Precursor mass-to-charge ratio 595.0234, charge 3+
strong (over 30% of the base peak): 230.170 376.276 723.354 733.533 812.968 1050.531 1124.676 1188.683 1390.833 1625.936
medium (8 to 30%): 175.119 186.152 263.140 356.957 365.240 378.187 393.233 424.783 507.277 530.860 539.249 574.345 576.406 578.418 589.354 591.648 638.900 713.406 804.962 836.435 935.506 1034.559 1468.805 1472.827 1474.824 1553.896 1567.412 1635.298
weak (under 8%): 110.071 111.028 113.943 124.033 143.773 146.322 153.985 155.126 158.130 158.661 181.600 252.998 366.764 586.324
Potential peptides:
#1 (tmt)-YNSEIVDK(tmt)K(tmt): secure
Modified residues: a TMT 6/10/11-plex tag on the N-terminus, a TMT 6/10/11-plex tag on K8 and a TMT 6/10/11-plex tag on K9
Formula: C72[13C]12H138N15[15N]3O23
Monoisotopic mass: 1782.0496 Da
Error: -0.7 ppm
Bond coverage: 7 of 8
Species: Canis lupus
Observed mass: 1782.048 Da
Residues the ladder does not order: S3-E4
Ion assignments: 230.17 tag ion | 365.24 a1+ | 376.28 y1+ | 393.23 b1+ | 424.78 y3++ | 507.28 b2+ | 530.86 y5++ | 589.35 precursor-NH3+++ | 638.90 y7++ | 723.35 b4+ | 733.53 y2+ | 836.44 b5+ | 935.51 b6+ | 1050.53 b7+ | 1390.83 y8+

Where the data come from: Sample from Canis lupus familiaris. Experimental condition: strain: MDCK-II. The enzyme used for digestion was trypsin. Source instrument: Orbitrap Fusion Lumos.